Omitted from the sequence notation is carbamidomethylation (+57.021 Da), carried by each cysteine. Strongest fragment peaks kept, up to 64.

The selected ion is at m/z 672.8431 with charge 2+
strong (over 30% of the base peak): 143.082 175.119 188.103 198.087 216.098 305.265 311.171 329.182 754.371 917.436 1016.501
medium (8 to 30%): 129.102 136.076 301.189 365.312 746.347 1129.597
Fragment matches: y1 +R = 175.119, y6 = 754.371, y7 +Y = 917.436, y8 +V = 1016.501, y9 +L = 1129.597, b2 +NT = 216.098, b3 +L = 329.182, b2-H2O = 198.087, b3-H2O = 311.171, a2 = 188.103, a3 = 301.189, Imm-Y = 136.076
Call: NTLVYLTYSDR
Estimated probability: 0.99
Theoretical neutral mass: 1343.6721 Da | Explained intensity: 80% | Protein match: CREA signal peptide protein (H16_B1237, Q0K1U7) | Position in protein: 126-136 | Order taken from the database: N1-T2, L6-D10

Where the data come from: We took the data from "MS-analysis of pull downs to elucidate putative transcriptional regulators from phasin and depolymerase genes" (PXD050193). The analysed material came from Cupriavidus necator H16. Enzyme used for proteolysis: trypsin. MS/MS acquired on Q Exactive HF. Fragments with a clear isotope pattern were recalculated as singly charged ions.